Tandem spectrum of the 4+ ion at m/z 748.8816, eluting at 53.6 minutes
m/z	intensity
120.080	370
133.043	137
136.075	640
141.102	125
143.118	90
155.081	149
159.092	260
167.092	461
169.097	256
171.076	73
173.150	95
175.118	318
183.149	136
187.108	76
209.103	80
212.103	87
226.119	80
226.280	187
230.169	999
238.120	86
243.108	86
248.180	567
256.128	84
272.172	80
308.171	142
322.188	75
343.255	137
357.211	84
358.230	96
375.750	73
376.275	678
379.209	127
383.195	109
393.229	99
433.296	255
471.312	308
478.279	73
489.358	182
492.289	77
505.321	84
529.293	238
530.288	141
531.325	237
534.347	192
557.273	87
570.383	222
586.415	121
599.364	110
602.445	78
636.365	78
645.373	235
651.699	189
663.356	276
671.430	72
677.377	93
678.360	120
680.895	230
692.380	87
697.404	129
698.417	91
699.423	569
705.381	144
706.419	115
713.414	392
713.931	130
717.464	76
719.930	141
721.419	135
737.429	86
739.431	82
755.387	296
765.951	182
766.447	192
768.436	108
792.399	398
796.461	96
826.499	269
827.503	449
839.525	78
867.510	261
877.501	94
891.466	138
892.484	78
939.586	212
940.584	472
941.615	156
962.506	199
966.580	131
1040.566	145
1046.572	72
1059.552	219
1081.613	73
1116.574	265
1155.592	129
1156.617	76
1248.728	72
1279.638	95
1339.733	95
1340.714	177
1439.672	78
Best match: [+229.1629]-LQVEPAVDTSGVQC[+57.0215]YGPGIEGQGVFR, probability 99%
Modified residues: a TMT 6/10/11-plex tag on the N-terminus and carbamidomethylation on C14
Mass error: +0.3 ppm
Share of listed intensity explained: 35%
Order taken from the database: T9-Q13, G18-I19, G21-Q22, G23-V24
Ion assignments:
| m/z | ion |
|---|---|
| 175.12 | y1 +R |
| 322.19 | y2 +F |
| 478.28 | y4 +GV |
| 663.36 | y6 +GQ |
| 792.40 | y7 +E |
| 962.51 | y9 +GI |
| 1059.55 | y10 +P |
| 530.29 | y10^2 |
| 1116.57 | y11 +G |
| 1279.64 | y12 +Y |
| 1439.67 | y13 +C[+57.0215] |
| 343.26 | b1 +[+229.1629]-L |
| 471.31 | b2 +Q |
| 570.38 | b3 +V |
| 699.42 | b4 +E |
| 796.46 | b5 +P |
| 867.51 | b6 +A |
| 966.58 | b7 +V |
| 1081.61 | b8 +D |
| 671.43 | a4 |
| 212.10 | int GPG |
| 243.11 | int GQG |
| 383.20 | int PAVD |
| 120.08 | immonium F |
| 133.04 | immonium C(cam) |
| 136.08 | immonium Y |
| 230.17 | intact tag |

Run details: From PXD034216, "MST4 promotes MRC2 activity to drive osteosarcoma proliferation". The biological material was derived from Homo sapiens. Sample conditions: strain: SaOS-2; material: osteosarcoma cells; tmt mix: MST4 overexpression and empty vector control, three replicates each. Digestion: trypsin. Instrument and fragmentation method: Orbitrap Fusion, HCD.